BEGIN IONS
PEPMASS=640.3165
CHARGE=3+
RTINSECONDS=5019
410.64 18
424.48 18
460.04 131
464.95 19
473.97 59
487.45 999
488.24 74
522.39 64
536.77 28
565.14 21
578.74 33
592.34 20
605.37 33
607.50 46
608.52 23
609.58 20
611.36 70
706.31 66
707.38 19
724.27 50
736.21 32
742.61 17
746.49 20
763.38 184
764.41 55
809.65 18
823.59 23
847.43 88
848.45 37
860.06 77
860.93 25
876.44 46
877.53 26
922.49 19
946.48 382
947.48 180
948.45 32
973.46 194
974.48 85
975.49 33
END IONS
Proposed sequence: AELRDDFVPLGNC(cam)SPTK
Match confidence: highly likely, 90%
Also possible: n/a
Elemental formula: C82H131N23O28S; Matched intensity: 79%; Protein match: Interference hedgehog (ihog, Q9VM64); Organism: Drosophila melanogaster; Precursor neutral mass: 1917.928 Da
Fragment assignments: 706.31 y6 | 763.38 y7 | 876.44 y8 | 973.46 y9 | 487.45 y9²⁺ | 536.77 y10²⁺ | 860.06 y15²⁺ | 847.43 b7 | 946.48 b8 | 473.97 b8²⁺ | 522.39 b9²⁺ | 578.74 b10²⁺ | 607.50 b11²⁺ | 707.38 y6 iso1 | 764.41 y7 iso1 | 848.45 b7 iso1 | 877.53 y8 iso1 | 947.48 b8 iso1 | 974.48 y9 iso1

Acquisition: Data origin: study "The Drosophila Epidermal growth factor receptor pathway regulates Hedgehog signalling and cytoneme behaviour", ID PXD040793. The sample was prepared from Drosophila melanogaster. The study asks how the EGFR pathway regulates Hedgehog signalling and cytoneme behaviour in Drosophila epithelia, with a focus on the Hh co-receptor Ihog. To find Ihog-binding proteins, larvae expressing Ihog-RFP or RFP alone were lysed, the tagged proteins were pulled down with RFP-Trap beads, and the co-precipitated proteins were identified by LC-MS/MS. Conditions of this sample: material: whole larvae; genotype: act-Gal4, Gal80ts > UAS-Ihog-RFP; treatment: RFP-Trap pull-down of Ihog-RFP; time: 18 h transgene expression; extract: RFP-Trap immunoprecipitate. The protein sample was treated with trypsin for digestion. Peptides were fragmented with CID and the spectra were recorded on LTQ Orbitrap Velos. Low-resolution MS/MS; allow 0.5 m/z on fragment masses.